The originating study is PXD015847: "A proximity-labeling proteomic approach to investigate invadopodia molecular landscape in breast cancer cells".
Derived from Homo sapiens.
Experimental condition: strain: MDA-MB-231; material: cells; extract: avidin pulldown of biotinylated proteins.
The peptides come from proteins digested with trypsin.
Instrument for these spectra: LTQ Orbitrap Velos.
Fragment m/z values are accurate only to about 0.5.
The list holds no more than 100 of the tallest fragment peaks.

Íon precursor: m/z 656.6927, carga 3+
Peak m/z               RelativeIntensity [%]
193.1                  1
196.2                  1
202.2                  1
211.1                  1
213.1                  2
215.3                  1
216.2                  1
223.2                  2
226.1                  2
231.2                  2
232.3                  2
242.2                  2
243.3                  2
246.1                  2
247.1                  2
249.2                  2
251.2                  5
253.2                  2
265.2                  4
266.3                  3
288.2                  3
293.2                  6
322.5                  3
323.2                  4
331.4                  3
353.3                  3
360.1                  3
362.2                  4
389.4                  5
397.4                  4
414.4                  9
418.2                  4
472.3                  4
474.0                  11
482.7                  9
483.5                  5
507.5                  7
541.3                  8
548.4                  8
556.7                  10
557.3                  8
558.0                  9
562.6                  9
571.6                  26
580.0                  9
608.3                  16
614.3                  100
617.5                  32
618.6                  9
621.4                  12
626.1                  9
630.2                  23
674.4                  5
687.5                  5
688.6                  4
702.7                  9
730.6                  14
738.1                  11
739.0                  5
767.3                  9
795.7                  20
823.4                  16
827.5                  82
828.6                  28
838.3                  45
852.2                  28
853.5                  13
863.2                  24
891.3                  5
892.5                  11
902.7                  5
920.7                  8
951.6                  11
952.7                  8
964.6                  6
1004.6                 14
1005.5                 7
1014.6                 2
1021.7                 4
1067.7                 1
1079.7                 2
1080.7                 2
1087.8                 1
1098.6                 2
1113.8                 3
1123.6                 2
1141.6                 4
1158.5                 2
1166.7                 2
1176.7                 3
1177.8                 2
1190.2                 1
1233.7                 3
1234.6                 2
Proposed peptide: KHLEINPD(+57.02)HPIVETLR (35%); else KHLE(+57.02)INPDHPIVETLR (15%); else KH(+57.02)LEINPDHPIVETLR (10%)
Measured neutral mass: 1967.056 Da
Assignments for the leading candidate: 288.2 y2+ | 389.4 y3+ | 730.6 y6+ | 827.5 y7+ | 414.4 y7++ | 964.6 y8+ | 482.7 y8++ | 1233.7 y10+ | 674.4 y11++ | 795.7 y13++ | 852.2 y14++ | 920.7 y15++ | 614.3 y15+++ | 621.4 b5+ | 1004.6 b8+ | 1141.6 b9+ | 571.6 b9++ | 474.0 y8-H2O++ | 362.2 b3-NH3+ | 1123.6 b9-H2O+ | 562.6 b9-H2O++ or y14-H2O+++ | 617.5 y5+ or y10++ | 828.6 y7+ 13C | 1005.5 b8+ 13C | 1234.6 y10+ 13C